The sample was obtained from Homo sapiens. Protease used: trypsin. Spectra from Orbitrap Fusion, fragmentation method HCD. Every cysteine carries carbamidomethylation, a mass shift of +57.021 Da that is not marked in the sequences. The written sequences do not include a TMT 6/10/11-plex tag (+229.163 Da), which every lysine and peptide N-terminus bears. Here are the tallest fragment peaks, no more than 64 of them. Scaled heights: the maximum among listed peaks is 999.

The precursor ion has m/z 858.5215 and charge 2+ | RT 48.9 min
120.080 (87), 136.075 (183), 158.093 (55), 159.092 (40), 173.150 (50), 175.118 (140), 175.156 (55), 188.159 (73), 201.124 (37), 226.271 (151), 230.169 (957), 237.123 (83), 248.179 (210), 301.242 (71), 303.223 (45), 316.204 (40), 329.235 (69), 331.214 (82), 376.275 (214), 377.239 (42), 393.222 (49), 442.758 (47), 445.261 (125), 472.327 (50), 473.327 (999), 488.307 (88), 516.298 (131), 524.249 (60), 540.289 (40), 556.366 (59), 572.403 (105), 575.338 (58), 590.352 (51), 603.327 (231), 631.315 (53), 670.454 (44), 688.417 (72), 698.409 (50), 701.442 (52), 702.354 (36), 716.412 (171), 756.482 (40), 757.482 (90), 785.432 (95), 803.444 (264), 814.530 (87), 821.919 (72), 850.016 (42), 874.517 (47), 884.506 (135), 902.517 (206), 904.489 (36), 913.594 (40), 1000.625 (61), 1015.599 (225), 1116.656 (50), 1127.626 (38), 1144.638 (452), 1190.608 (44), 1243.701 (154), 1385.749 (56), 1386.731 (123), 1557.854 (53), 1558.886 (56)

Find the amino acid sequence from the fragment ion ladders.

Charge 2+ and m/z 858.5215 put the neutral mass of the precursor at 1715.028 Da.

y series | from C-terminus | start H2O + H+ (19.018):
y1 376.275: +357.257 = K(+229.16)
y2 473.327: +97.052 = P
y3 572.403: +99.076 = V
y4 701.442: +129.039 = E
y5 814.530: +113.088 = L/I
y6 913.594: +99.064 = V
y7 1000.625: +87.031 = S
MH+ - last y ion: 715.41 = a gap, left open

Here is the b series, read from the N-terminus and starting from a proton (1.007):
b1 331.214: +330.207 = T with the terminal +229.16
b2 445.261: +114.047 = N
b3 516.298: +71.037 = A
b4 603.327: +87.029 = S
b5 716.412: +113.085 = L/I
b6 803.444: +87.032 = S
b7 902.517: +99.073 = V
b8 1015.599: +113.082 = L/I
b9 1144.638: +129.039 = E
b10 1243.701: +99.063 = V
Remainder from the last b ion to MH+ minus water: 454.32 = a gap that may be K(+229.16) + P (this step gives no order)

Assigned peptide TNASISVLEVPK, theoretical mass 1715.023 Da. Note that the steps do not separate L from I.

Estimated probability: 0.99
Peak assignments: 473.327 y2 | 230.169 tag ion | 1144.638 b9 | 803.444 b6 | 603.327 b4 | 1015.599 b8 | 376.275 y1 | 902.517 b7 | 716.412 b5 | 1243.701 b10 | 884.506 b7-H2O | 516.298 b3 | 445.261 b2 | 572.403 y3 | 785.432 b6-H2O | 488.307 a3 | 814.530 y5 | 331.214 b1 | 688.417 a5 | 1000.625 y7 | 575.338 a4 | 701.442 y4 | 698.409 b5-H2O | 874.517 a7 | 303.223 a1 | 850.016 prec-NH3 2+ | 913.594 y6 | 1127.626 b9-NH3 | 201.124 internal SI